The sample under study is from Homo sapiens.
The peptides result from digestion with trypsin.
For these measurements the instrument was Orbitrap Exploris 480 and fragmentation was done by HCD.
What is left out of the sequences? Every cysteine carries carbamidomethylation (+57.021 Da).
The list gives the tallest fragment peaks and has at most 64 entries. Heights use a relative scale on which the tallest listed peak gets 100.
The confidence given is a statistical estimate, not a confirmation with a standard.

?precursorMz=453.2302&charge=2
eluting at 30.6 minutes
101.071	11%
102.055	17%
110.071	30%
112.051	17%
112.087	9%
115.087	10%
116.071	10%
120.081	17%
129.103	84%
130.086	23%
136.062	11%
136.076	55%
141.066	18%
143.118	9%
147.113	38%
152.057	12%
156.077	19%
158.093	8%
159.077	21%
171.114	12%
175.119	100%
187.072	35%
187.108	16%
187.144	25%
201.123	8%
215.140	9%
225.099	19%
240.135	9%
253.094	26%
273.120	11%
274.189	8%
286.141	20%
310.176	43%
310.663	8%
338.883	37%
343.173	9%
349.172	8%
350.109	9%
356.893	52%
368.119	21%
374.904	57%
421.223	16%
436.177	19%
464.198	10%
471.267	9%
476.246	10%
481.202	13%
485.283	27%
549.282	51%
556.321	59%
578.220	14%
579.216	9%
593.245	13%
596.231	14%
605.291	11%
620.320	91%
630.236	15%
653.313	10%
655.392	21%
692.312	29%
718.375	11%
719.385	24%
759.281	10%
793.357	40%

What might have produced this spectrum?
ADVAQM(ox)VR, probability 99%

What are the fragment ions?
y1: 175.119
y5: 620.320
y5-CH4SO: 556.321
y4: 549.282
b2: 187.072
y4-CH4SO: 485.283
y6: 719.385
a2: 159.077
y6-CH4SO: 655.392
b3: 286.141
y3: 421.223
immonium Q: 101.071
immonium R-NH3: 112.087
y5^2+: 310.663
y1-NH3: 158.093
y2: 274.189

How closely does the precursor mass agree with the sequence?
Calc. m/z 453.2291, error +2.4 ppm.

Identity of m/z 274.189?
That's y2 at m/z 274.189, in other words the last 2 residues (VR), charge 1+.